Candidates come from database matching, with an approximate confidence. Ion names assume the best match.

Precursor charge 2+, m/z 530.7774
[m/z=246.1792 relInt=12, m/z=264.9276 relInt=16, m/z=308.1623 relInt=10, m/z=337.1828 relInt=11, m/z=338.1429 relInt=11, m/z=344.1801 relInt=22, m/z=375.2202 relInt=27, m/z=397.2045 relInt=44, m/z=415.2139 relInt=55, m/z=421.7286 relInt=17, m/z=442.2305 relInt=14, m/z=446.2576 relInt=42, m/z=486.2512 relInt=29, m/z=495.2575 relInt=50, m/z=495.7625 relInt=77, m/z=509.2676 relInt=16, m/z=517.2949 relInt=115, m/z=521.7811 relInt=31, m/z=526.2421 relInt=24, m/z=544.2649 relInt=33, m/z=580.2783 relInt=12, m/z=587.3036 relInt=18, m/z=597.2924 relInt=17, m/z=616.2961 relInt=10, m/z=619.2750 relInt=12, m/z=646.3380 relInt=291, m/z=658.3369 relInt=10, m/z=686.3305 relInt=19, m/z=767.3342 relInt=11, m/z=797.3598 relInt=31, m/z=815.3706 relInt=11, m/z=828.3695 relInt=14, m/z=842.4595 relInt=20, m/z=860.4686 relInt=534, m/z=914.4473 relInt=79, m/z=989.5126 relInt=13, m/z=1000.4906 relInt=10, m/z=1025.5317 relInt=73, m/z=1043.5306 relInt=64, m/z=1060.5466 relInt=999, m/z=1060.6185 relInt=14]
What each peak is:
* 246.1792 = y2
* 344.1801 = internal EK[+86.0368]
* 375.2202 = y3
* 397.2045 = b3-H2O
* 415.2139 = b3
* 421.7286 = y7-H2O++
* 446.2576 = y4
* 486.2512 = y8-H2O++
* 495.2575 = y8++
* 517.2949 = y5
* 526.2421 = b4-H2O
* 544.2649 = b4
* 597.2924 = b5-H2O
* 646.3380 = y6
* 658.3369 = a6
* 686.3305 = b6
* 797.3598 = b7-H2O
* 815.3706 = b7
* 842.4595 = y7-H2O
* 860.4686 = y7
* 914.4473 = b8
* 989.5126 = y8
* 1060.5466 = parent
Leading candidate: AEK[+86.0368]EAAEVK (probable, 90%)
Mods: hydroxyisobutyrylation on K3
Precursor mass error: -4.3 ppm
Protein match: Mitochondrial proton/calcium exchanger protein (Letm1, Q9Z2I0)
Protein positions: 729-737
Taxon: Mus musculus
Measured neutral mass: 1059.540 Da
Residues whose order the peaks leave open: none

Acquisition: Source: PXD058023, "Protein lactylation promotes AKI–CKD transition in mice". This sample is of Mus musculus origin. Recorded for this sample: material: kidney. The peptides result from digestion with trypsin. Spectrometer: timsTOF Pro. Where isotope peaks gave a fragment's charge, it was converted to its singly charged m/z.